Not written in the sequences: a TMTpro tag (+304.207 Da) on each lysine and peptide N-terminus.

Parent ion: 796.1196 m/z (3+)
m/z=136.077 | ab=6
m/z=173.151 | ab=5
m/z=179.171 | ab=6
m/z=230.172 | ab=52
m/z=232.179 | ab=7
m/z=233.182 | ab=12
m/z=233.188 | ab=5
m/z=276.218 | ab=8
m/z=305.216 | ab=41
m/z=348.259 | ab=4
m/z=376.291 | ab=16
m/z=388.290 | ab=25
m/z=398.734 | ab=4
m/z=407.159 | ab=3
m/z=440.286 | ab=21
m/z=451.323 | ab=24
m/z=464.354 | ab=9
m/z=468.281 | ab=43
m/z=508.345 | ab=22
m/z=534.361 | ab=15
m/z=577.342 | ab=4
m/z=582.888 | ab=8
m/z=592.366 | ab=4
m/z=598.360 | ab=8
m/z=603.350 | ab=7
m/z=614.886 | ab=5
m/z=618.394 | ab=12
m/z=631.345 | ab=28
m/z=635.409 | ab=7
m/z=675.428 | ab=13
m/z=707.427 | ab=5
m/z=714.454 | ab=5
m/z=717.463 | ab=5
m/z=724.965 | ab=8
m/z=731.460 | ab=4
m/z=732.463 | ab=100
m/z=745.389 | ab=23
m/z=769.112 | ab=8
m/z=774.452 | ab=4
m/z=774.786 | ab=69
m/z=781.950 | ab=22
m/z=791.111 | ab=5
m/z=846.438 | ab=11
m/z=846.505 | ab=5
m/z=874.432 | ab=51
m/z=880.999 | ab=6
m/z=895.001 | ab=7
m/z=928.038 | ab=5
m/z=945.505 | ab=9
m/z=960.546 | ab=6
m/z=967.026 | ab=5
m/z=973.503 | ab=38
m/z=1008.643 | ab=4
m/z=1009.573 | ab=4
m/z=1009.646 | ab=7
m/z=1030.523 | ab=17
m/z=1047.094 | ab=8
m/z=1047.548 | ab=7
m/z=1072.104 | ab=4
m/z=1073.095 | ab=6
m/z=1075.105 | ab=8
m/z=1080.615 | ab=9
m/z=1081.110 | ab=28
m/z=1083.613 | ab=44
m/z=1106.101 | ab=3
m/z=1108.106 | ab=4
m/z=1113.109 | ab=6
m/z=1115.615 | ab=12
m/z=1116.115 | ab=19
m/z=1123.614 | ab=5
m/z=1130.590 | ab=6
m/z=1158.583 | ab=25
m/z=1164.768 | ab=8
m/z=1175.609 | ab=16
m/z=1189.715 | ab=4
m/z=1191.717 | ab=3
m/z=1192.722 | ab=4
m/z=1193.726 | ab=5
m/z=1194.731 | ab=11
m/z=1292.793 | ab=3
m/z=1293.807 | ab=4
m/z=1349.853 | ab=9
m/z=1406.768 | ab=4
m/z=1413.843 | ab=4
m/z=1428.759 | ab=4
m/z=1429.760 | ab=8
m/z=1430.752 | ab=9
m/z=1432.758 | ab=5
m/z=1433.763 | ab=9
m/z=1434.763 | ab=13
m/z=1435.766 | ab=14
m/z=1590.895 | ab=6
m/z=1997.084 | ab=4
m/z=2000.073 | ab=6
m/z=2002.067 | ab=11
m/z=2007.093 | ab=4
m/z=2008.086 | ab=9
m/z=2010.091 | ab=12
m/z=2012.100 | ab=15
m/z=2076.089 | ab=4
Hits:
* YYNEVGQKPTM[Oxidation]K (prob. 99%)
Modifications: oxidation on M11 | Molecular formula: C89[13C]21H175N19[15N]6O30S | Explained intensity: 51% | Protein: Ferrochelatase, mitochondrial (Fech, P22315) | Location: 208-219 | Protein's organism: Mus musculus | Order not shown by the fragments: P9-T10
Fragment matches:
451.323 y1+
598.360 y2+
398.734 y4++
614.886 y5++
1413.843 y7+
707.427 y7++
468.281 b1+
631.345 b2+
745.389 b3+
874.432 b4+
973.503 b5+
1030.523 b6+
1158.583 b7+
1590.895 b8+
895.001 b10++
534.361 y2-CH4SO+
635.409 y3-CH4SO+
732.463 y4-CH4SO+
1164.768 y5-CH4SO+
582.888 y5-CH4SO++
1349.853 y7-CH4SO+
675.428 y7-CH4SO++
440.286 a1+
603.350 a2+
846.438 a4+
945.505 a5+
1130.590 a7+
774.786 p-CH4SO+++
407.159 int. YNE
618.394 int. GQK
717.463 int. VGQK
136.077 Imm-Y
305.216 whole tag

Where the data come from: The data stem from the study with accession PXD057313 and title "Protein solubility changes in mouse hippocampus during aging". The sample under study is from Mus musculus. Proteins were proteolysed with trypsin. Mass spectrometer: Orbitrap Exploris 480. Fragmentation method: HCD.